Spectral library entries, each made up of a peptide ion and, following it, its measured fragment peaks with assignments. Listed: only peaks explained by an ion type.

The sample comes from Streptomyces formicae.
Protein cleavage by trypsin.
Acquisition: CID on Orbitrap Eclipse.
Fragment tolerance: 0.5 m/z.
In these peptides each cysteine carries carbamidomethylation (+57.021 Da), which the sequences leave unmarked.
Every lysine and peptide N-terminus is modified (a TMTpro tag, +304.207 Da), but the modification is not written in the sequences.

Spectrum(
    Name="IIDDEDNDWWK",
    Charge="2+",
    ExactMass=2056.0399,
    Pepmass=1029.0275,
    peaks={418.29: (188, "b1"), 451.33: (283, "y1"), 531.39: (109, "b2"), 637.42: (297, "y2"), 646.40: (350, "b3"), 761.42: (370, "b4"), 823.52: (886, "y3"), 824.53: (84, "y3 iso1"), 890.54: (104, "b5"), 938.47: (96, "y4"), 1005.53: (446, "b6"), 1052.55: (359, "y5"), 1119.58: (82, "b7"), 1167.56: (123, "y6"), 1234.57: (999, "b8"), 1235.55: (189, "b8 iso1"), 1278.55: (74, "y7-H2O"), 1296.56: (356, "y7"), 1297.63: (87, "y7 iso1"), 1411.61: (454, "y8"), 1412.57: (66, "y8 iso1"), 1420.61: (347, "b9"), 1421.60: (80, "b9 iso1"), 1526.63: (260, "y9"), 1578.68: (69, "a10"), 1606.66: (351, "b10"), 1607.68: (82, "b10 iso1"), 1639.74: (457, "y10")}
)
Confidence: near certain